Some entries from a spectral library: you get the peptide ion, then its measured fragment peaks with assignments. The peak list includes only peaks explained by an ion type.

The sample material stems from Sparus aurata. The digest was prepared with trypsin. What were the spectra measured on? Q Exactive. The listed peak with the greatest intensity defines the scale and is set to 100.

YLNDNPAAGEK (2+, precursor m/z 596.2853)
84.04	10	imm E-H2O
84.08	14	imm K-NH3
86.10	33	imm L/I
87.06	6	imm N
101.07	8	internal AG-CO
102.06	5	imm E
129.07	7	internal AG
129.10	17	y(1)-H2O
136.08	100	imm Y
147.11	13	y(1)
169.10	5	internal PA
249.16	59	a(2)
277.15	10	b(2)
333.18	6	y(3)
404.21	10	y(4)
572.30	32	y(6)
686.35	10	y(7)
801.37	6	y(8)
915.42	23	y(9)
How sure: 0.99

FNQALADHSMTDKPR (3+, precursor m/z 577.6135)
120.08	100	imm F
175.12	20	y(1)
272.17	11	y(2)
400.27	27	y(3)
579.27	14	y(10) 2+
616.34	12	y(5)
635.81	17	y(11) 2+
726.85	16	y(13)-NH3 2+
747.38	15	y(6)
834.41	22	y(7)
971.47	16	y(8)
1086.49	12	y(9)
How sure: 0.99

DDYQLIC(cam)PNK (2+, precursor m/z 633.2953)
129.10	33	y(1)-H2O
130.09	10	y(1)-NH3
136.08	100	imm Y
147.11	13	y(1)
203.07	8	a(2)
231.06	8	b(2)
292.13	27	internal YQ
358.21	70	y(3)
394.12	10	b(3)
518.24	29	y(4)
631.32	22	y(5)
635.26	8	b(5)
744.41	30	y(6)
How sure: 0.99

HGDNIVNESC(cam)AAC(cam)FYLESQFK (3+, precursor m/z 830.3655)
216.10	30	internal SQ
244.09	31	internal NE
440.20	47	b(8) 2+
509.27	67	y(4)
537.24	100	b(5)
636.31	84	b(6)
638.32	56	y(5)
750.35	43	b(7)
751.40	45	y(6)
914.46	48	y(7)
1061.53	56	y(8)
1221.57	57	y(9)
How sure: 0.99